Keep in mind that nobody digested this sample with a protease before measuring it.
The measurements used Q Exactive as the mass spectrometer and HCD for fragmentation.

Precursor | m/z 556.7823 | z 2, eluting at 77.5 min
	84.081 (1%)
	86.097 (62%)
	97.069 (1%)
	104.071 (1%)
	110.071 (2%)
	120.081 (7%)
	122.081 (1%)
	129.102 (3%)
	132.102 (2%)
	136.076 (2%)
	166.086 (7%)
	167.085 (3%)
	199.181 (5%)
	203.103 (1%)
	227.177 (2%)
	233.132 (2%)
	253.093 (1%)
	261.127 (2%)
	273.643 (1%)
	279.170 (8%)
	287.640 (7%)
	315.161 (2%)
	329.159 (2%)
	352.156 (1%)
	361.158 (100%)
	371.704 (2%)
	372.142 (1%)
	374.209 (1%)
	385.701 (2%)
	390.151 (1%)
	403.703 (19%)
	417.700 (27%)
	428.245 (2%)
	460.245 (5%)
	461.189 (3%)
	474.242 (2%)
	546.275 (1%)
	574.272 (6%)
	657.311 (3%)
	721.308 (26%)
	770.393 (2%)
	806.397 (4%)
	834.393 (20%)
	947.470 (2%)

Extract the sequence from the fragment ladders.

Converting the precursor at m/z 556.7823 (2+) to neutral mass gives 1111.550 Da.

b series (read from the N-terminus; start 1.007, a proton):
b2 253.093: +252.086 = a gap that could be D + H
b3 390.151: +137.058 = H
b4 461.189: +71.038 = A
b5 574.272: +113.083 = L/I
b6 721.308: +147.036 = M(+15.99)
b7 834.393: +113.085 = L/I
b8 947.470: +113.077 = L/I
From the last b ion to the whole peptide (MH+, less water): 147.08 = F

So far the sequence reads [gap 252.086]HALM[Oxidation]LLF, with masses in place of the unread parts. Any L could be I.

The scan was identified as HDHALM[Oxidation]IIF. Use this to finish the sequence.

Gap 252.086 -> HD (252.086)
Its calculated mass is 1111.548 Da, and the precursor gives 1111.550.

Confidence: firm, 99%
Marked peaks: b6(2+) at 361.158, Imm-L/I at 86.097, b7(2+) at 417.700, b6 at 721.308, b7 at 834.393, y2 at 279.170, Imm-F at 120.081, y1 at 166.086, b5(2+) at 287.640, b5 at 574.272, internal II-CO at 199.181, a7 at 806.397, b4 at 461.189, b6-CH4SO at 657.311, b7-CH4SO at 770.393, b8(2+) at 474.242, internal II at 227.177, Imm-H at 110.071, internal LM[Oxidation] at 261.127, b8 at 947.470, internal LM[Oxidation]-CO at 233.132, b3-H2O at 372.142, a5 at 546.275, b2 at 253.093, internal LM[Oxidation]I at 374.209, b3 at 390.151, b6-H2O(2+) at 352.156